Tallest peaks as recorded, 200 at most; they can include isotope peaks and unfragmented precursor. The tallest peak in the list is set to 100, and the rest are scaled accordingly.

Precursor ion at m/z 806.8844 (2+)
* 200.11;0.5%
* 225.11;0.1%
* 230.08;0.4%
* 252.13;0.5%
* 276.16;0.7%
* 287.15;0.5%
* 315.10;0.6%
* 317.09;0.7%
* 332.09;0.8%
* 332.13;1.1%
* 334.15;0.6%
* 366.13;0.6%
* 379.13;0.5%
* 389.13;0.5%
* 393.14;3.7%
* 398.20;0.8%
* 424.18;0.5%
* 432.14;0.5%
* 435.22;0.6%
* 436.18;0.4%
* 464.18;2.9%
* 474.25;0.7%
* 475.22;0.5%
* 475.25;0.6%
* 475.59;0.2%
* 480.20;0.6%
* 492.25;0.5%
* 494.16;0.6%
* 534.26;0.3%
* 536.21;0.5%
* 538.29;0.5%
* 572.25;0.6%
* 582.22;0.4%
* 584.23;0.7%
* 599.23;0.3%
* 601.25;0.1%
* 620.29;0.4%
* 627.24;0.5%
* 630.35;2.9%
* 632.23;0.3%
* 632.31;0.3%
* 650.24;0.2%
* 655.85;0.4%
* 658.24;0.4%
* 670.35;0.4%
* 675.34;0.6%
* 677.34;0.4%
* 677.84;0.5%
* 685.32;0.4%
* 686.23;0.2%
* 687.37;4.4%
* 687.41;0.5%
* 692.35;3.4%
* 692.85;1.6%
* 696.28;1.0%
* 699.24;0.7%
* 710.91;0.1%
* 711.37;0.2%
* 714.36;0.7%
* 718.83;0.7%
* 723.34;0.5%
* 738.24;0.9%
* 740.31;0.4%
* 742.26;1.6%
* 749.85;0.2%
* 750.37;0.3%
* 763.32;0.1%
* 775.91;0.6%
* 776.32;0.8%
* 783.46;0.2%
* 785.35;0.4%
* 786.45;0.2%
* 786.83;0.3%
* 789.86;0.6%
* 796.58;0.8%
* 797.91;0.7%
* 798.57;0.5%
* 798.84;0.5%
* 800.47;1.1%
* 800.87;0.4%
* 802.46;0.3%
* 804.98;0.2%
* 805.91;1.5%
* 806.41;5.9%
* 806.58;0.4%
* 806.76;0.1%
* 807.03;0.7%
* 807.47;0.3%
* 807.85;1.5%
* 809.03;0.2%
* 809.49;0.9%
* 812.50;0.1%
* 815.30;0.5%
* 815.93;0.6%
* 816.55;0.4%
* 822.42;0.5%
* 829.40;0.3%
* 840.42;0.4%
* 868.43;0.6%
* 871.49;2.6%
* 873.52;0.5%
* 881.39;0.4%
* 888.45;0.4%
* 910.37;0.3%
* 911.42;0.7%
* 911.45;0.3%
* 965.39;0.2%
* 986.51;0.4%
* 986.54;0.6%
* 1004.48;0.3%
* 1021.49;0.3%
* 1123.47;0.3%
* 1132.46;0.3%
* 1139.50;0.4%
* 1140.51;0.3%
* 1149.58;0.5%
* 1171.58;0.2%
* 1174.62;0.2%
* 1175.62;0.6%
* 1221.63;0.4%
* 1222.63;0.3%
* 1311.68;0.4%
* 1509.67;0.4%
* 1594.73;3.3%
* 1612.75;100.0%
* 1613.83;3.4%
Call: NDYAYDALGRPTEK
Match probability: 99%
Formula: C70H105N19O25
Monoisotopic mass: 1611.7529 Da
Precursor error: +0.8 ppm
Bond coverage: 11 of 13
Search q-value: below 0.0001
Order not shown by the fragments: P11-T12, E13-K14
Identified fragments: y2 at 276.16, y4 at 474.25, y5 at 630.35, y6 at 687.37, y7 at 800.47, y8 at 871.49, y9 at 986.51, y10 at 1149.58, y12^2 at 692.35, y13^2 at 749.85, b2 at 230.08, b3 at 393.14, b4 at 464.18, b5 at 627.24, b6 at 742.26, b10 at 1139.50, y6-NH3 at 670.35, b9-H2O at 965.39, prec at 1612.75, y12^2 iso1 at 692.85

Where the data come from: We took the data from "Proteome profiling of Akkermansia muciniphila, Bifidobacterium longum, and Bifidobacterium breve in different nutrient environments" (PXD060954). Source species: Akkermansia muciniphila ATCC BAA-835. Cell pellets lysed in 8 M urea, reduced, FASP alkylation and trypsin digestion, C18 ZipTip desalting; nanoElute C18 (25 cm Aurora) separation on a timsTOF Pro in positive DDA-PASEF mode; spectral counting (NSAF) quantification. The sample: strain: ATCC BAA-835; treatment: monoculture; medium: BHI base medium; material: cell pellet; time: 24 h. Enzyme: trypsin. These spectra were measured on timsTOF Pro.